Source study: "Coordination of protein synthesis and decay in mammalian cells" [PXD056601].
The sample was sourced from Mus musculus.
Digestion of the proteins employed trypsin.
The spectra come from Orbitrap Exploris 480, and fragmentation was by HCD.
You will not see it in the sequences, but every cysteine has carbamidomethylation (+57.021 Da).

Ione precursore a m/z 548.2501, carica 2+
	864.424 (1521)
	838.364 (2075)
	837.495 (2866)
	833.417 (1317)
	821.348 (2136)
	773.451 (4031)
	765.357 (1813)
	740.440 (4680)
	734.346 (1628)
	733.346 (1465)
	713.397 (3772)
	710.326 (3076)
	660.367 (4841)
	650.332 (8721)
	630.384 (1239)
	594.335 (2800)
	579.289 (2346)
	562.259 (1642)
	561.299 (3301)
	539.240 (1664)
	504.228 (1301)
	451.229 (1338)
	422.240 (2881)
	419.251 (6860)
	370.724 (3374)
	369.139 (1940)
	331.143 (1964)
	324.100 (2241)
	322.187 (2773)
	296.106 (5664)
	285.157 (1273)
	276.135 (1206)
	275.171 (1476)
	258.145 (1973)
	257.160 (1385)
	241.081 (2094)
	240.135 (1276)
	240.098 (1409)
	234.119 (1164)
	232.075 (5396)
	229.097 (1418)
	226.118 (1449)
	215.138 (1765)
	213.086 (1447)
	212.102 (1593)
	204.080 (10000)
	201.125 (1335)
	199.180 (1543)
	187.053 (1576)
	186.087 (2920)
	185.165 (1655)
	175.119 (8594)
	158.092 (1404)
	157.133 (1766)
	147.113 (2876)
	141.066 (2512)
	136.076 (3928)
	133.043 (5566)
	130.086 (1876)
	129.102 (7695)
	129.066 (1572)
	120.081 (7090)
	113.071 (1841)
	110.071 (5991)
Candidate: CAVDPMFQK - high, 99%
Formula: C47H74N12O14S2; Precursor error: -3.0 ppm; Explained intensity: 35%; Protein: Condensin complex subunit 2 (Ncaph, Q8C156); Location: 233-241; Organism: Mus musculus; Measured neutral mass: 1094.486 Da; Residues whose order the peaks leave open: C1-A2, P5-M6
Fragment assignments: y1 = 147.113 | y2 = 275.171 | y3 = 422.240 | y5 = 650.332 | y6 = 765.357 | y7 = 864.424 | b2 = 232.075 | b3 = 331.143 | y1-H2O = 129.102 | y1-NH3 = 130.086 | y2-H2O = 257.160 | y2-NH3 = 258.145 | a1 = 133.043 | a2 = 204.080 | precursor-H2O 2+ = 539.240 | int PMFQ = 504.228 | imm. F = 120.081